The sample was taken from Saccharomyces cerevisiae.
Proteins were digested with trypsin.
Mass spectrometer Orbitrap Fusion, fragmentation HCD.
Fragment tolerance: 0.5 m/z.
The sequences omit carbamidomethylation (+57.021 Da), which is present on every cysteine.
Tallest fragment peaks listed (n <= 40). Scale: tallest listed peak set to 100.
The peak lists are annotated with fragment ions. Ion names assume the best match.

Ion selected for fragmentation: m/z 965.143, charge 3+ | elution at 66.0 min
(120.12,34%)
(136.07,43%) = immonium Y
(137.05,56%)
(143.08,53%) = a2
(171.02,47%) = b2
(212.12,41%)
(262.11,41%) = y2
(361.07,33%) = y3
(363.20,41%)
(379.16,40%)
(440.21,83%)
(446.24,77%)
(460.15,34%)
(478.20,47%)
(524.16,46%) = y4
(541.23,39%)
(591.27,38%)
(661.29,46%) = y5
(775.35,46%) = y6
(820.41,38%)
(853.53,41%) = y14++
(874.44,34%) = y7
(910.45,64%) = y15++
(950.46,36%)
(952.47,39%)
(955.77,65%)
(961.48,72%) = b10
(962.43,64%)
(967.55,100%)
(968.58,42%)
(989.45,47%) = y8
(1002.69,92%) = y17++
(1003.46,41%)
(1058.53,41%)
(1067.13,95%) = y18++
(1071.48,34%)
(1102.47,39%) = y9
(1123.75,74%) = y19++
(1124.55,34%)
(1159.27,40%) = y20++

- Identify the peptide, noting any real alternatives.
  GLVGSYAIEALNNCTLDIDVNHYVSR - 99%

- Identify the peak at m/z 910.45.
  m/z 910.45 = y15++; the last 15 residues (NNCTLDIDVNHYVSR), charge 2+.

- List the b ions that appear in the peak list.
  b2 and b10.